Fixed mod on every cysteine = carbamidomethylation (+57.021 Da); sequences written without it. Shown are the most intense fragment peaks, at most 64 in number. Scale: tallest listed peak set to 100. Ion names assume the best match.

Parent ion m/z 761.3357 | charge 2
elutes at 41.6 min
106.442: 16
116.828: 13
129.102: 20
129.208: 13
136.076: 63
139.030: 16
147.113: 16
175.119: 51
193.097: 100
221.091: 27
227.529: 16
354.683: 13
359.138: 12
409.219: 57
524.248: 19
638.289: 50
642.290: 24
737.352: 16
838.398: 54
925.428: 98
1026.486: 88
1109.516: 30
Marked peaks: y1 at 175.119; y3 at 409.219; y4 at 524.248; y5 at 638.289; y6 at 737.352; y7 at 838.398; y8 at 925.428; y9 at 1026.486; b2 at 221.091; y10-CH4SO at 1109.516; y11-H2O++ at 642.290; a2 at 193.097; immonium Y at 136.076
Candidates, best first:
* GYQM[+15.9949]TSTVNDAYR - 99%
PTMs: oxidation on M4
Formula: C63H96N18O24S
Theoretical neutral mass: 1520.6566 Da
Bond coverage: 9 of 12
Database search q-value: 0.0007
Measured neutral mass: 1520.657 Da

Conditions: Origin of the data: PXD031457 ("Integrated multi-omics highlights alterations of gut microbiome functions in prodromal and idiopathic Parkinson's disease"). The sample: organism: human gut metagenome; material: feces. Proteins were cut into peptides with trypsin. Measurements were performed with Q Exactive HF as the instrument.